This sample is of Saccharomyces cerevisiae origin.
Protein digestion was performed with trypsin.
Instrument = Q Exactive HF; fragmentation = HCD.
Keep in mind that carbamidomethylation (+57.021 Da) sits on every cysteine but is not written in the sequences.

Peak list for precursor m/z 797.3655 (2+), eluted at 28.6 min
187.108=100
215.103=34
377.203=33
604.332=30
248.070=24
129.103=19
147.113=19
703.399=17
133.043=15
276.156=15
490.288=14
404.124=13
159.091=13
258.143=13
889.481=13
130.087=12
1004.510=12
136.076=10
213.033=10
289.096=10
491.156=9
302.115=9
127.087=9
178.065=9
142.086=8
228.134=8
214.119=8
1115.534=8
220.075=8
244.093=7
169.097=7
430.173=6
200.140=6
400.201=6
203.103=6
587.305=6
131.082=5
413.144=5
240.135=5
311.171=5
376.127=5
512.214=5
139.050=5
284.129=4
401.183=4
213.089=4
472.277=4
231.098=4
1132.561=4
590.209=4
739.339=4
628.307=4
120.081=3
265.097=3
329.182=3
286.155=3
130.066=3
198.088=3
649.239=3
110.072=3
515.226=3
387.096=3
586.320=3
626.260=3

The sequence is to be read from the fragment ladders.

With m/z 797.3655 and charge 2+, the precursor has a neutral mass of 1592.716 Da.

y ions: C-terminus first, starting mass water plus a proton (19.018):
y1 147.113: +128.095 = K
y2 276.156: +129.043 = E
y3 377.203: +101.047 = T
y4 490.288: +113.085 = L/I
y5 604.332: +114.044 = N
y6 703.399: +99.067 = V
y7 889.481: +186.082 = W
y8 1004.510: +115.029 = D
y9 1132.561: +128.051 = Q
How far from the last y ion to MH+? 461.16 = a gap that this step does not resolve

Result: [gap 461.16]QDWVNLTEK, incomplete where a mass is shown. I and L are not distinguished.

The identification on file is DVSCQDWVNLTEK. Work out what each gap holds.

461.16: DVSC(cam), 461.158 by calculation
Whole peptide: calculated 1592.714 Da, measured 1592.716.

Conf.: near certain
Ion assignments: 129.103 is y_1-18, 130.087 is y_1-17, 133.043 is imm. C(cam), 147.113 is y_1, 159.091 is imm. W, 187.108 is a_2, 200.140 is int. NL-28, 203.103 is int. TE-28, 213.089 is int. TE-18, 214.119 is int. VN, 215.103 is b_2, 220.075 is int. SC-28, 228.134 is int. NL, 231.098 is int. TE, 244.093 is int. QD, 248.070 is int. SC, 258.143 is y_2-18, 276.156 is y_2, 286.155 is int. WV, 289.096 is int. CQ, 302.115 is int. DW, 311.171 is int. NLT-18, 329.182 is int. NLT, 376.127 is int. SCQ, 377.203 is y_3, 400.201 is int. WVN, 401.183 is int. DWV, 404.124 is int. CQD, 430.173 is int. QDW, 472.277 is y_4-18, 490.288 is y_4, 491.156 is int. SCQD, 515.226 is int. DWVN, 586.320 is y_5-18, 587.305 is y_5-17, 604.332 is y_5, 703.399 is y_6, 889.481 is y_7, 1004.510 is y_8, 1115.534 is y_9-17, 1132.561 is y_9